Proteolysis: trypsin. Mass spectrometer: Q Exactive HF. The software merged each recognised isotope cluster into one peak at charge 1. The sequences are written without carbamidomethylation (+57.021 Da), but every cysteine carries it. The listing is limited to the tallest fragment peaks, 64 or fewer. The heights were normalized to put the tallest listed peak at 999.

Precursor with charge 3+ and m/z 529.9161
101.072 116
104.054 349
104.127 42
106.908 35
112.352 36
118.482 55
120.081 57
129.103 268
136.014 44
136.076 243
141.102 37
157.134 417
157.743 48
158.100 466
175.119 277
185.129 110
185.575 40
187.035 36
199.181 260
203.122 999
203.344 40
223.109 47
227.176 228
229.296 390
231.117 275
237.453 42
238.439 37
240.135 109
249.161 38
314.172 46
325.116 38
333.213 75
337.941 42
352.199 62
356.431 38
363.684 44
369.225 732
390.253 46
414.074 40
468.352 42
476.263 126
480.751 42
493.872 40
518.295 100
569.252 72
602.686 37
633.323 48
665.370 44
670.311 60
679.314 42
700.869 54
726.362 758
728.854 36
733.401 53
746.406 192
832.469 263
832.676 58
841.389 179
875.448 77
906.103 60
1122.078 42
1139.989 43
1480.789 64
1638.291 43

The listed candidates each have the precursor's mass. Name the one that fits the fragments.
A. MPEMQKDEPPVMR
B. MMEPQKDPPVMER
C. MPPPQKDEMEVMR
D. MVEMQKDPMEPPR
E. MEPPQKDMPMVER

MVEMQKDPMEPPR, candidate D.

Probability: 0.99
Labelled peaks:
- immonium Q, 101.07
- immonium M, 104.05
- y(1)+, 175.12
- a(2)+, 203.12
- b(2)+, 231.12
- y(3)-NH3+, 352.20
- y(6)++, 363.68
- y(3)+, 369.23
- y(11)-H2O++, 670.31
- y(11)++, 679.31
- y(6)+, 726.36
- y(12)++, 728.85
- y(7)+, 841.39